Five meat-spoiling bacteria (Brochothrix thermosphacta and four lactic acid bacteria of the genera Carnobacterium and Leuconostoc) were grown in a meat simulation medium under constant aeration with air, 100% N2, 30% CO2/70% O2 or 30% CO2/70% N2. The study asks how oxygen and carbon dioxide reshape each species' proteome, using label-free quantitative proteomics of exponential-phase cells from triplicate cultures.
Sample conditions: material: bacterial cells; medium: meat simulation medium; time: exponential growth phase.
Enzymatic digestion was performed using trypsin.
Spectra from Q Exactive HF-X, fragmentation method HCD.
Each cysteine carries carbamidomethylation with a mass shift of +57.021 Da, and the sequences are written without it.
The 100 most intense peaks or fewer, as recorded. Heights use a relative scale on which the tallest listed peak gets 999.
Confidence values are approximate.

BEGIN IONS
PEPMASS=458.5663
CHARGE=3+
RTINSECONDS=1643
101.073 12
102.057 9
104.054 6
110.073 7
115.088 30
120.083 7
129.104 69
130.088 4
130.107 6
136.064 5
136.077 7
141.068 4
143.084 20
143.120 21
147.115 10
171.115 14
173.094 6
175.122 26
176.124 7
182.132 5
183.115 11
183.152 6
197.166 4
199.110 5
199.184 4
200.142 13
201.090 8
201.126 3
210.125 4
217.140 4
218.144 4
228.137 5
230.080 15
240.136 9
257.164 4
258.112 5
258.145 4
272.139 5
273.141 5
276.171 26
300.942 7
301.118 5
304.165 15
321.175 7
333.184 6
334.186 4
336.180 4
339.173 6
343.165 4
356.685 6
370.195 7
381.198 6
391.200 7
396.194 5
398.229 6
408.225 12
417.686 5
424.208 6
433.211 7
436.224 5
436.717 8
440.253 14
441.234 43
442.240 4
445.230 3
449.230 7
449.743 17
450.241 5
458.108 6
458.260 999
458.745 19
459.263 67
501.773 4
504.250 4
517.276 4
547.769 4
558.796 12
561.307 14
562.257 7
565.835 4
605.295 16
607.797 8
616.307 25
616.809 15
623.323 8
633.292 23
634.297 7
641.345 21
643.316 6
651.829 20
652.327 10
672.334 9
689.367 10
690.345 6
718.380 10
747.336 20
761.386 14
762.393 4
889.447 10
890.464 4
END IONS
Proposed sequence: AADNLQKAEEER, 99%
Theoretical neutral mass: 1372.6583 Da
Error: +13.7 ppm
Share of listed intensity explained: 16%
Cleavages seen: 11 of 11
What each peak is: imm Q at 101.07 | imm E at 102.06 | a2 at 115.09 | b2 at 143.08 | y1 at 175.12 | y1 isotope at 176.12 | b3 at 258.11 | int ADN at 301.12 | y2 at 304.17 | int DNL at 343.17 | y6++ at 381.20 | y3 at 433.21 | y7-H2O++ at 436.22 | y7-NH3++ at 436.72 | y7++ at 445.23 | y8++ at 501.77 | y9++ at 558.80 | y4 at 562.26 | y10-NH3++ at 607.80 | y10++ at 616.31 | y10++ isotope at 616.81 | y5 at 633.29 | y5 isotope at 634.30 | y11-NH3++ at 643.32 | y11++ at 651.83 | y11++ isotope at 652.33 | y6 at 761.39 | y6 isotope at 762.39 | y7 at 889.45